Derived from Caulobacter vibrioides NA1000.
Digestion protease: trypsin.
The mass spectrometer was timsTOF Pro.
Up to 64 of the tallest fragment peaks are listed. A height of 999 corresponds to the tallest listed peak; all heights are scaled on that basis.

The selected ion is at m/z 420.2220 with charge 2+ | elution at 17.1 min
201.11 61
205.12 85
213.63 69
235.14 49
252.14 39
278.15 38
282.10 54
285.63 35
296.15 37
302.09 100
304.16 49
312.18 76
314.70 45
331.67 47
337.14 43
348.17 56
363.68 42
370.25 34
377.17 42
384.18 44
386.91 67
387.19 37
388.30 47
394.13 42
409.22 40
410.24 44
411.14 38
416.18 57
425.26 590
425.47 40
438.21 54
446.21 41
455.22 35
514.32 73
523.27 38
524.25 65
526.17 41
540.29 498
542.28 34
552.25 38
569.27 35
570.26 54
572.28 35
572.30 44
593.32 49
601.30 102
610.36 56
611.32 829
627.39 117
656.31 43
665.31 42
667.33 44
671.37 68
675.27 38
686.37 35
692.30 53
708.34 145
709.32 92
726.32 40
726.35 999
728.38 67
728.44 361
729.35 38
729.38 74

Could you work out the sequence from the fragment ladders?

The neutral mass of the precursor (m/z 420.2220, 2+) is 838.429 Da.

y ladder, read from the C-terminal end, beginning with water plus a proton (19.018):
y2 312.18: +293.16 = tentatively H + R, order unknown
y3 425.26: +113.08 = L/I
y4 540.29: +115.03 = D
y5 611.32: +71.03 = A
y6 726.35: +115.03 = D
Subtracting the last y ion from MH+: 113.09 = L/I

Sequence with mass gaps: LDADL[293.16 Da]. Read L as L or I.

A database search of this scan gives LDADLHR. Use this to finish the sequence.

The gap of 293.16 is HR, calculated 293.160.
Peptide mass: 838.430 Da (calculated).

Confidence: almost certain
Identified fragments:
* 312.18 = y2
* 363.68 = y6^2+
* 425.26 = y3
* 523.27 = y4-NH3
* 540.29 = y4
* 593.32 = y5-H2O
* 611.32 = y5
* 665.31 = b6
* 708.34 = y6-H2O
* 709.32 = y6-NH3
* 726.35 = y6